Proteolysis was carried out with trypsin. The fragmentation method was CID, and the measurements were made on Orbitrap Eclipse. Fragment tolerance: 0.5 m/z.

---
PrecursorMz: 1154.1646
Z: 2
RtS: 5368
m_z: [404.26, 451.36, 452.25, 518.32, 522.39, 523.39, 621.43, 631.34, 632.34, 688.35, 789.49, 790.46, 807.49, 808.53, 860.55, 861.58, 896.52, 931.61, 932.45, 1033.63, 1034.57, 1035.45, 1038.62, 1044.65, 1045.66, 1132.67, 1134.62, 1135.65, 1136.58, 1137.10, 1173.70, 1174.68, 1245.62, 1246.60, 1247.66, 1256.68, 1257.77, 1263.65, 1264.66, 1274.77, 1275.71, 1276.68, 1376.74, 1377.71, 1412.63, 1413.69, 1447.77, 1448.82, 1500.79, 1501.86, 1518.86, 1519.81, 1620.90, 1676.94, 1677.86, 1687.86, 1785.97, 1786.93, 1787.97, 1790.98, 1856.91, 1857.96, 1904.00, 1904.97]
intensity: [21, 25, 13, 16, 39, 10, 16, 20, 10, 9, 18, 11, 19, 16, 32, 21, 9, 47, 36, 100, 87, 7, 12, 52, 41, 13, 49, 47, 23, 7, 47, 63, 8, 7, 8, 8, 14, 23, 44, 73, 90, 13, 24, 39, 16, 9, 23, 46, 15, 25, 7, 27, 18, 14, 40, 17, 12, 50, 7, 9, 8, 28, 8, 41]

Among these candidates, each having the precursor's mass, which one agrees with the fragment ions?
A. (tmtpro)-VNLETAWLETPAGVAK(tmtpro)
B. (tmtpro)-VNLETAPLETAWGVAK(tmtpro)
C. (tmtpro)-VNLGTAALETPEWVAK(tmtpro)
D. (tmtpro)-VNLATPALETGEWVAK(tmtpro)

Candidate C, (tmtpro)-VNLGTAALETPEWVAK(tmtpro).

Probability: 99%
Labelled peaks:
404.26	b1
451.36	y1
518.32	b2
522.39	y2
523.39	y2 13C
621.43	y3
631.34	b3
632.34	b3 13C
688.35	b4
789.49	b5
807.49	y4
860.55	b6
861.58	b6 13C
931.61	b7
932.45	b7 13C
1033.63	y6
1044.65	b8
1045.66	b8 13C
1134.62	y7
1173.70	b9
1245.62	y8-H2O
1256.68	b10-H2O
1257.77	b10-NH3
1263.65	y8
1274.77	b10
1376.74	y9
1447.77	y10
1500.79	b12
1501.86	y11-NH3
1518.86	y11
1676.94	y13
1785.97	b14
1856.91	b15
1904.00	y15